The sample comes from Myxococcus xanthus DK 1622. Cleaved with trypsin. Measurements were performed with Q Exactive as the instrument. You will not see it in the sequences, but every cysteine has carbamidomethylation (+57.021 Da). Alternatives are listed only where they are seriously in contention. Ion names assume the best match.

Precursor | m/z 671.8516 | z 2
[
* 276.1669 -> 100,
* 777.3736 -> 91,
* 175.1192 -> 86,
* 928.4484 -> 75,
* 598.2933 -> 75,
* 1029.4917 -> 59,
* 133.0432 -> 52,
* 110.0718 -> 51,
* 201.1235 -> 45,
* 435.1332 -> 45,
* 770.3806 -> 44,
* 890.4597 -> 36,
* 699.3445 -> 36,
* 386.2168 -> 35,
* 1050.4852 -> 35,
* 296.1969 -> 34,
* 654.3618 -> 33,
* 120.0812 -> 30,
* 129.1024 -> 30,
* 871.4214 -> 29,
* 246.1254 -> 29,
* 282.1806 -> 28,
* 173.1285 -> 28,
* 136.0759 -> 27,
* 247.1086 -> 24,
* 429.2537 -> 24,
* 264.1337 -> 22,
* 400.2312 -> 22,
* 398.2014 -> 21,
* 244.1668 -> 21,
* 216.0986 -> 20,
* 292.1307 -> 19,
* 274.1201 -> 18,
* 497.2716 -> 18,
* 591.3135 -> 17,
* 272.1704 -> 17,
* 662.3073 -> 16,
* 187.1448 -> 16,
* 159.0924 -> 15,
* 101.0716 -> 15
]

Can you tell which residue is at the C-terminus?
Arginine (R)

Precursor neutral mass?
From (m/z − 1.00728) × 2 we get 1341.689 Da.

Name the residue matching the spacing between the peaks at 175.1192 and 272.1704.
Delta = 97.0512; match: proline (P) (residue mass 97.0528).

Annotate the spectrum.
175.1192 y(1) | 272.1704 y(2) | 386.2168 y(3) | 598.2933 y(5) | 699.3445 y(6) | 770.3806 y(7) | 871.4214 y(8) | 928.4484 y(9) | 1029.4917 y(10) | 201.1235 b(2) | 296.1969 b(3)-H2O | 173.1285 a(2)

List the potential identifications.
LSLTGTATPDNPR
Posterior probability: 0.99
Apparently also in the isolation window: QYCIGETVDTR (2+, m/z 671.31): 276.1669 y(2) | 292.1307 b(2) | 591.3135 y(5) | 777.3736 y(7) | 890.4597 y(8) | 1050.4852 y(9)